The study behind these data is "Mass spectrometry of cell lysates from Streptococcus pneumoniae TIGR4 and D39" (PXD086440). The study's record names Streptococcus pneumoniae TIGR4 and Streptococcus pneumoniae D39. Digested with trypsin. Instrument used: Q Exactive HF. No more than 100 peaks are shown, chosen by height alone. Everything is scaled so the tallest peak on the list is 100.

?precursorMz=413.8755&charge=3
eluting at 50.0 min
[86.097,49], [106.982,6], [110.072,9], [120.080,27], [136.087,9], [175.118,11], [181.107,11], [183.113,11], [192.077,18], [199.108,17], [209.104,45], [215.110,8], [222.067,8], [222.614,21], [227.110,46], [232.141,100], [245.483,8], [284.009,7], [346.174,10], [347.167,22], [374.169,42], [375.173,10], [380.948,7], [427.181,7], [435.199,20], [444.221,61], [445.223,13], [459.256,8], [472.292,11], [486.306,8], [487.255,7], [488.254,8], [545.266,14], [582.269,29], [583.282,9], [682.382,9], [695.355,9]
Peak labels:
m/z 175.118: y1
m/z 232.141: y2
m/z 347.167: y3
m/z 444.221: y4
m/z 222.614: y4 2+
m/z 545.266: y5
m/z 209.104: b2
m/z 435.199: b4
m/z 582.269: b5
m/z 695.355: b6
m/z 215.110: y2-NH3
m/z 181.107: a2
m/z 199.108: internal TP
m/z 374.169: internal PEF
m/z 487.255: internal PEFI
m/z 86.097: Imm-L/I
m/z 110.072: Imm-H
m/z 120.080: Imm-F
m/z 375.173: internal PEF iso1
m/z 445.223: y4 iso1
Assignment: AHPEFITPDGR
Estimated confidence: confident, 99%
Calculated mass: 1238.6044 Da
Mass error: +0.2 ppm
Intensity explained: 74%
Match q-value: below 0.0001
Source protein: Methionine--tRNA ligase (metG, P67580)
Residues: 187-197
Precursor neutral mass: 1238.605 Da